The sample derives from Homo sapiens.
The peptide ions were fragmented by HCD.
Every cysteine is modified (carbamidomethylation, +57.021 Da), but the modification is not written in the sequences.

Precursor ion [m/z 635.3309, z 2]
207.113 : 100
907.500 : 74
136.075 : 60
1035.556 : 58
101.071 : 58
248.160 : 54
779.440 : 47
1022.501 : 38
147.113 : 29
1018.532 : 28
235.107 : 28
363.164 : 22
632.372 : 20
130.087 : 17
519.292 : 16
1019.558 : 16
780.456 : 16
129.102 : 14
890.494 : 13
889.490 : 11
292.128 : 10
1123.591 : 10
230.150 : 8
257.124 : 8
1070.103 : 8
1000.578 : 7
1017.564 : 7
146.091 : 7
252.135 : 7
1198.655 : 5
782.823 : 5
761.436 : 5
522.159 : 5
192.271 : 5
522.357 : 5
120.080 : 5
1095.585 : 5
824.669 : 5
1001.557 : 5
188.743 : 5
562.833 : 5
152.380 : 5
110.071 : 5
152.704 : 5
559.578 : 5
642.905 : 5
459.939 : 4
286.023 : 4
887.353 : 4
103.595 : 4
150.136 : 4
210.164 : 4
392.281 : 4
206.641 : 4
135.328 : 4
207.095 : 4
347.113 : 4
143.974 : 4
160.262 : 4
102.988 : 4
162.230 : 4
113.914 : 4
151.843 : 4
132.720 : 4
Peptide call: AYQQFLRDTK
Match probability: 99%
Runners-up: nothing close
Mods: none | Formula: C57H88N16O17 | Calculated monoisotopic mass: 1268.6513 Da | Share of listed intensity explained: 76% | Cleavages seen: 7 of 9 | Precursor neutral mass: 1268.647 Da | Residues the ladder does not order: A1-Y2, R7-D8
Fragment annotation:
- y1, 147.113
- y2, 248.160
- y4, 519.292
- y5, 632.372
- y6, 779.440
- y7, 907.500
- y8, 1035.556
- b2, 235.107
- b3, 363.164
- b8, 1022.501
- y1-H2O, 129.102
- y1-NH3, 130.087
- y2-H2O, 230.150
- y6-H2O, 761.436
- y7-H2O, 889.490
- y8-NH3, 1018.532
- a2, 207.113
- int QQ, 257.124
- int YQ, 292.128
- imm(Q), 101.071
- imm(F), 120.080
- imm(Y), 136.075
- y7-H2O M+1, 890.494